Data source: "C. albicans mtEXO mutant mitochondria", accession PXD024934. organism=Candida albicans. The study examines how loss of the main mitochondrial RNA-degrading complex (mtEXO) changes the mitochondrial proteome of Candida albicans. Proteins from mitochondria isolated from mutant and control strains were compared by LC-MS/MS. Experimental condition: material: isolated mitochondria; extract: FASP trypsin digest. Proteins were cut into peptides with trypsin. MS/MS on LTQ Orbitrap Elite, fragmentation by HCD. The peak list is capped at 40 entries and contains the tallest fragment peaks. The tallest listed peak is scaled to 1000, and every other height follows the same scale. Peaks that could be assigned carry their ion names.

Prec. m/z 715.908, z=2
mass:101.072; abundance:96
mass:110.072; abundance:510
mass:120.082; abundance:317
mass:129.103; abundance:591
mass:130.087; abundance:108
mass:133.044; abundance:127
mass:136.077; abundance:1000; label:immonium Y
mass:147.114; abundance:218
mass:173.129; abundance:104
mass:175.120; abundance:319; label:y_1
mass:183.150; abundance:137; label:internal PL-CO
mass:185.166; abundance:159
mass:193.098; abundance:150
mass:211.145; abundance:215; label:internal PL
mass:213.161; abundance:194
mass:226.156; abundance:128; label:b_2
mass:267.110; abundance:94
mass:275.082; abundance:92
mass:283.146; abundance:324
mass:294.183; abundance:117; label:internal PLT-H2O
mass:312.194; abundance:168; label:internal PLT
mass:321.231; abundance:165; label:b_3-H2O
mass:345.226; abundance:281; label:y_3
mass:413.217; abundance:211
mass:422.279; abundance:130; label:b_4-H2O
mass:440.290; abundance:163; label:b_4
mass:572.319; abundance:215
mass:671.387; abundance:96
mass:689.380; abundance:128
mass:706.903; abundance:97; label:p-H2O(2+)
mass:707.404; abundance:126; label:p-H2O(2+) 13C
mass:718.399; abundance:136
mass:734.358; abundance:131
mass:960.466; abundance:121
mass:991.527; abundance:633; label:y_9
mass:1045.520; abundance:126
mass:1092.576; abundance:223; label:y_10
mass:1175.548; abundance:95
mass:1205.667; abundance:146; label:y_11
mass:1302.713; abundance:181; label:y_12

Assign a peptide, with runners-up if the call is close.
KPLTPYLGTDGLR
Confidence: 99%

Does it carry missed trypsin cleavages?
It has none.